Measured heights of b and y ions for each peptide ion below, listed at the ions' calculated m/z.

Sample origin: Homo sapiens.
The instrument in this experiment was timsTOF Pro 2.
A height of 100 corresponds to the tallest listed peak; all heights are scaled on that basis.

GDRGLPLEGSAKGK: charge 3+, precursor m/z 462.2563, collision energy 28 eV
298.661	95	b6++
329.157	70	b3+
332.229	64	y3+
403.266	47	y4+
448.235	81	b9++
490.298	38	y5+
499.262	88	b5+
500.295	76	y10++
547.320	64	y6+
606.857	78	y12++
619.828	98	b13++
676.362	20	y7+
709.399	100	b7+
789.446	65	y8+
838.442	45	b8+
999.583	36	y10+

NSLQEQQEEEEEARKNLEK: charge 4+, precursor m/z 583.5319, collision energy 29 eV
315.166	31	b3+
429.761	24	y7++
443.225	23	b4+
494.283	34	y8++
503.282	15	y4+
558.804	27	y9++
572.267	7	b5+
623.325	40	y10++
687.847	25	y11++
700.326	30	b6+
752.368	29	y12++
816.397	100	y13++
828.385	17	b7+
858.516	22	y7+
880.427	14	y14++
944.948	23	y15++
957.427	17	b8+
987.558	5	y8+

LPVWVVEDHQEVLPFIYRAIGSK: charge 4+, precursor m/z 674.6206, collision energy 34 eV
211.144	55	b2+
291.166	39	y3+
310.213	54	b3+
397.730	63	y7++
454.272	65	y8++
496.292	41	b4+
576.332	100	y10++
595.360	31	b5+
632.874	77	y11++
746.930	46	y13++
794.452	33	y7+
810.959	92	y14++
821.435	56	b14++
879.489	43	y15++
907.536	43	y8+
1001.523	14	y17++
1051.057	6	y18++
1054.604	37	y9+
1100.592	39	y19++
1151.657	23	y10+
1193.631	45	y20++
1431.727	5	b12+

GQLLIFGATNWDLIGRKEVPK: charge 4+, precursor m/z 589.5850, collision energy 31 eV
244.166	19	y2+
299.171	38	b3+
343.234	26	y3+
407.251	35	y7++
412.255	22	b4+
463.793	39	y8++
472.277	33	y4+
520.335	58	y9++
525.340	18	b5+
577.848	31	y10++
600.372	8	y5+
670.888	42	y11++
672.408	14	b6+
727.909	78	y12++
729.429	24	b7+
756.473	19	y6+
778.433	86	y13++
800.466	22	b8+
813.494	21	y7+
813.952	24	y14++
842.462	55	y15++
901.514	5	b9+
915.997	100	y16++
926.578	26	y8+
972.539	14	y17++
1015.557	13	b10+
1029.081	21	y18++
1039.662	28	y9+
1154.689	28	y10+
1340.769	2	y11+
1454.811	18	y12+

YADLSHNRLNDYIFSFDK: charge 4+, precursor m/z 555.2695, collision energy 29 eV
350.135	82	b3+
496.240	56	y4+
643.309	100	y5+
650.307	98	b11++
731.839	58	b12++
756.393	62	y6+
766.381	42	y12++
834.910	40	y13++
878.426	62	y14++

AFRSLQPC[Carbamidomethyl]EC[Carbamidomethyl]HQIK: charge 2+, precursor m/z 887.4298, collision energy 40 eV
388.255	66	y3+
685.345	67	y5+
703.389	100	b6+
814.388	17	y6+
1071.471	37	y8+
1089.515	31	b9+
1386.604	53	b11+
1399.646	57	y11+

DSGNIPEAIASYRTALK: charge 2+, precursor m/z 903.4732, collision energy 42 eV
374.131	100	b4+
487.215	39	b5+
588.383	24	y5+
713.310	37	b7+
784.347	39	b8+
897.431	16	b9+
909.515	29	y8+
1319.732	48	y12+
1475.713	15	b14+

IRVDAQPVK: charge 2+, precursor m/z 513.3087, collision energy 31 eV
246.181	31	y2+
270.192	14	b2+
343.234	72	y3+
369.261	34	b3+
484.288	54	b4+
542.330	15	y5+
555.325	27	b5+
657.357	30	y6+
683.383	100	b6+
756.425	29	y7+
780.436	26	b7+
879.505	31	b8+

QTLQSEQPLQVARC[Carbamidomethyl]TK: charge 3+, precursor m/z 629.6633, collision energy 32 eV
343.198	61	b3+
367.703	48	y6++
431.732	24	y7++
471.256	63	b4+
536.800	71	y9++
558.288	100	b5+
564.292	40	y4+
600.830	7	y10++
635.329	15	y5+
665.351	59	y11++
708.867	72	y12++
734.398	80	y6+
772.896	95	y13++
815.389	41	b7+
829.438	83	y14++
862.456	36	y7+
870.939	52	b15++
879.962	47	y15++
975.540	16	y8+
1072.593	66	y9+
1329.694	39	y11+
1416.726	42	y12+

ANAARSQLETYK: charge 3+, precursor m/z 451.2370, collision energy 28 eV
310.176	29	y2+
411.224	73	y3+
512.775	67	y8++
540.266	85	y4+
548.293	52	y9++
583.812	100	y10++
640.833	81	y11++
653.350	49	y5+
781.409	35	y6+
868.441	39	y7+
941.480	39	b9+
1095.579	52	y9+

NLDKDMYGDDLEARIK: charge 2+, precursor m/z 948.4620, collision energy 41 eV
586.283	75	b5+
729.462	82	y6+
880.387	100	b7+
959.516	9	y8+
1016.537	94	y9+
1167.462	72	b10+
1310.641	77	y11+